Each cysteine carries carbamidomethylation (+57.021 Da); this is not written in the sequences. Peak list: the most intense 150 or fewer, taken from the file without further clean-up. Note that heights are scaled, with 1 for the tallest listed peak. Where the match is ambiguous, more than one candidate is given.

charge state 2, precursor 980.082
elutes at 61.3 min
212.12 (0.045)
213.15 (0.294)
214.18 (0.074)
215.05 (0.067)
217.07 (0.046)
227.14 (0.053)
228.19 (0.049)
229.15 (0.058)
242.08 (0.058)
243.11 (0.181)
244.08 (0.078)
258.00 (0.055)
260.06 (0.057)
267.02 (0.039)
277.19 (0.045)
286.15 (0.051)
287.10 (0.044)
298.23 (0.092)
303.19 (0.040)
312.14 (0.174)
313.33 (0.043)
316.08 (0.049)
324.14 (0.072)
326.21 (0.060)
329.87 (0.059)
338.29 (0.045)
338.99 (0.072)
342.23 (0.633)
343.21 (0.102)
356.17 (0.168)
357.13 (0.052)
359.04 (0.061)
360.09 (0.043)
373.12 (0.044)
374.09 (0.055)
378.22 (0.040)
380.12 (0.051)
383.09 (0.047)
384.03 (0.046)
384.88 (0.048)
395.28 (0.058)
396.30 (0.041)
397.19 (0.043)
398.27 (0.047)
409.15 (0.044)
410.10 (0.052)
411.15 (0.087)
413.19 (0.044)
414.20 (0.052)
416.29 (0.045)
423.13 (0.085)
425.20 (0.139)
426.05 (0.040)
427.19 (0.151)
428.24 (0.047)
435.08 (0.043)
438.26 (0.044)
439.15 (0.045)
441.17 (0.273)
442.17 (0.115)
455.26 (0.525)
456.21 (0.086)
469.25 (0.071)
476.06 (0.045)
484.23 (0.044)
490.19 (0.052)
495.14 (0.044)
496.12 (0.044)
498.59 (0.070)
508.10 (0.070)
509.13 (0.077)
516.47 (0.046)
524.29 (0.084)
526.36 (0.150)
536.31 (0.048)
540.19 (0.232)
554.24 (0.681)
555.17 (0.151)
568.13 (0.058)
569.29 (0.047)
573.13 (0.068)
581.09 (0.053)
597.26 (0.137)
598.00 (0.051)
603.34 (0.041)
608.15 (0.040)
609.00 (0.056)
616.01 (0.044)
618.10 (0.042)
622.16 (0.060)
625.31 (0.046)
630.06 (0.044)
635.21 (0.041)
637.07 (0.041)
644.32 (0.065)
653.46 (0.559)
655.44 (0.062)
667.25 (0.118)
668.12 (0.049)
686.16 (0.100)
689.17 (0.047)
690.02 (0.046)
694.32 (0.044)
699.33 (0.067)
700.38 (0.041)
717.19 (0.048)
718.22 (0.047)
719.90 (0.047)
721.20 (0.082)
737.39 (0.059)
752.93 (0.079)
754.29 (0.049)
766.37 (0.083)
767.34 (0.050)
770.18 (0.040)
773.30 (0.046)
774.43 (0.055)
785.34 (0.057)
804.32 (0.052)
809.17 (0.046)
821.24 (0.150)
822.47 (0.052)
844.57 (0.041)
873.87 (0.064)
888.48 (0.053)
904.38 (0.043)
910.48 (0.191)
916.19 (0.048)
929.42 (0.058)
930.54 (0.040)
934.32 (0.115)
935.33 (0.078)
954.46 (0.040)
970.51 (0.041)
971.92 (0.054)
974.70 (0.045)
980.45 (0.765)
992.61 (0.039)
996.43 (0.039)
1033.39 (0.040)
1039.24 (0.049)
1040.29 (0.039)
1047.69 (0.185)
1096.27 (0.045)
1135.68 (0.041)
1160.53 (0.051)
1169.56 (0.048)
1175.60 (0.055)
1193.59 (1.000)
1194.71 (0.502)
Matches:
  VLELVVIPADHSIAELLK: very strong, 99%
Modifications: none; Theoretical neutral mass: 1958.1452 Da; From protein: HTH-type transcriptional repressor GamR (gamR, O31459); Residues: 96-113
Peak identities:
m/z 910.48: y8
m/z 1193.59: y11
m/z 597.26: y11^2+
m/z 213.15: b2
m/z 342.23: b3
m/z 455.26: b4
m/z 554.24: b5
m/z 653.46: b6
m/z 766.37: b7
m/z 243.11: y2-NH3
m/z 356.17: y3-NH3
m/z 1175.60: y11-H2O
m/z 324.14: b3-H2O
m/z 536.31: b5-H2O
m/z 427.19: a4
m/z 526.36: a5
m/z 357.13: y3-NH3 isotope
m/z 456.21: b4 isotope
m/z 555.17: b5 isotope
m/z 767.34: b7 isotope
m/z 1194.71: y11 isotope

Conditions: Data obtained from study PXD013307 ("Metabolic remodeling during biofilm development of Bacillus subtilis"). The sample was prepared from Bacillus subtilis subsp. subtilis NCIB 3610 = ATCC 6051 = DSM 10. The sample: strain: NCIB 3610; material: pellicle biofilm cells; time: 28 h. Proteins were subjected to digestion with trypsin. Method used for fragmentation: HCD. Low-resolution MS/MS; allow 0.5 m/z on fragment masses.